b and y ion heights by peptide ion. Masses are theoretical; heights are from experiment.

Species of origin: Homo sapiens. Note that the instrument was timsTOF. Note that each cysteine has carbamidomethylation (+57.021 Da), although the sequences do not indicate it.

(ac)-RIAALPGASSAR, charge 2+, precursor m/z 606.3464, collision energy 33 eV
m=420.220;h=35[y4]  m=454.277;h=27[b4]  m=491.257;h=66[y5]  m=548.279;h=47[y6]
m=645.331;h=47[y7]  m=664.414;h=44[b6]  m=721.436;h=100[b7]

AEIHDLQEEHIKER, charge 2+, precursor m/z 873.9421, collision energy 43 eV
m=451.230;h=13[b4]  m=545.341;h=69[y4]  m=566.257;h=61[b5]  m=679.341;h=61[b6]
m=682.399;h=40[y5]  m=940.485;h=33[y7]  m=1068.543;h=100[y8]  m=1181.627;h=23[y9]

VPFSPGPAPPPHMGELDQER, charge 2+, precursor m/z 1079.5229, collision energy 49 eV
m=431.229;h=68[b4]  m=585.303;h=90[b6]  m=753.393;h=100[b8]  m=977.436;h=83[y8]
m=1114.495;h=74[y9]  m=1308.600;h=44[y11]  m=1573.743;h=53[y14]

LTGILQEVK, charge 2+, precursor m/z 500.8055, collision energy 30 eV
m=272.160;h=23[b3]  m=375.224;h=40[y3]  m=385.245;h=34[b4]  m=503.282;h=37[y4]
m=616.366;h=66[y5]  m=729.451;h=11[y6]  m=786.472;h=100[y7]  m=887.520;h=52[y8]

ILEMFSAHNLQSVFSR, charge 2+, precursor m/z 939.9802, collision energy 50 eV
m=262.151;h=95[y2]  m=356.218;h=100[b3]  m=409.219;h=73[y3]  m=487.258;h=82[b4]
m=508.288;h=28[y4]  m=595.320;h=65[y5]  m=723.378;h=38[y6]  m=836.462;h=42[y7]
m=929.455;h=37[b8]  m=950.505;h=32[y8]  m=1087.564;h=85[y9]  m=1156.582;h=29[b10]
m=1158.601;h=36[y10]  m=1245.633;h=8[y11]  m=1371.673;h=27[b12]  m=1392.702;h=74[y12]
m=1652.785;h=53[y14]

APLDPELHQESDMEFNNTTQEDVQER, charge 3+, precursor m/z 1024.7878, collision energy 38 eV
m=397.208;h=49[b4]  m=732.327;h=87[b13++]  m=775.358;h=37[y6]  m=796.849;h=97[b14++]
m=903.417;h=42[y7]  m=1100.458;h=100[y18++]

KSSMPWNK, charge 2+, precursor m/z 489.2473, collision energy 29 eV
m=303.166;h=100[b3]  m=434.207;h=99[b4]  m=447.235;h=73[y3]  m=544.288;h=67[y4]
m=675.328;h=33[y5]  m=762.360;h=67[y6]  m=831.382;h=61[b7]  m=849.392;h=94[y7]

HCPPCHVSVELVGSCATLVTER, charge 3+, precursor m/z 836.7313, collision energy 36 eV
m=298.097;h=45[b2]  m=395.150;h=62[b3]  m=405.209;h=100[y3]  m=504.278;h=21[y4]
m=518.758;h=60[y9++]  m=537.734;h=52[b9++]  m=596.803;h=44[y11++]  m=602.255;h=58[b10++]
m=617.362;h=18[y5]  m=658.797;h=65[b11++]  m=708.332;h=37[b12++]  m=718.409;h=32[y6]
m=736.842;h=34[b13++]  m=789.292;h=39[b6]  m=789.446;h=18[y7]  m=888.360;h=55[b7]
m=895.892;h=73[b16++]  m=946.416;h=19[b17++]  m=949.477;h=23[y8]  m=975.392;h=42[b8]
m=1002.958;h=64[b18++]  m=1036.509;h=41[y9]  m=1052.492;h=60[b19++]  m=1074.461;h=15[b9]
m=1093.531;h=32[y10]  m=1106.048;h=53[y20++]  m=1192.599;h=73[y11]

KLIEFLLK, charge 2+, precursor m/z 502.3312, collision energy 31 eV
m=260.197;h=27[y2]  m=355.270;h=55[b3]  m=373.281;h=38[y3]  m=484.313;h=17[b4]
m=520.349;h=51[y4]  m=631.381;h=31[b5]  m=649.392;h=63[y5]  m=744.465;h=54[b6]
m=762.476;h=86[y6]  m=857.549;h=100[b7]  m=875.560;h=73[y7]

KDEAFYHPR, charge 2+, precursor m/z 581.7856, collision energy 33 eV
m=272.172;h=54[y2]  m=373.172;h=68[b3]  m=572.294;h=100[y4]  m=591.277;h=46[b5]
m=719.362;h=45[y5]  m=790.399;h=64[y6]  m=919.442;h=73[y7]  m=1034.469;h=72[y8]

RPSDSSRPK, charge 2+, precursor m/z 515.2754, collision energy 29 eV
m=456.220;h=49[b4]  m=487.299;h=31[y4]  m=630.284;h=43[b6]  m=776.390;h=100[y7]
m=786.385;h=23[b7]  m=873.442;h=35[y8]  m=883.438;h=44[b8]

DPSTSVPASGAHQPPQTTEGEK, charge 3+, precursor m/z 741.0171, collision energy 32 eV
m=300.119;h=23[b3]  m=401.167;h=47[b4]  m=587.267;h=67[b6]  m=817.892;h=65[y16++]
m=867.426;h=87[y17++]  m=910.942;h=83[y18++]  m=961.466;h=58[y19++]  m=986.479;h=100[y9]
m=1004.982;h=53[y20++]

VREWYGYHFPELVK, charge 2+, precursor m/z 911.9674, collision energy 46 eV
m=359.265;h=72[y3]  m=585.361;h=100[y5]  m=732.429;h=45[y6]  m=791.383;h=58[b6]
m=869.488;h=51[y7]  m=954.447;h=56[b7]  m=1091.506;h=48[b8]  m=1252.636;h=11[y10]

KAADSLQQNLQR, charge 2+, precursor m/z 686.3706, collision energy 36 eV
m=386.203;h=33[b4]  m=473.235;h=24[b5]  m=586.320;h=76[b6]  m=658.363;h=45[y5]
m=786.422;h=41[y6]  m=842.437;h=58[b8]  m=899.506;h=100[y7]  m=1069.564;h=44[b10]
m=1101.565;h=58[y9]  m=1172.602;h=53[y10]  m=1243.639;h=56[y11]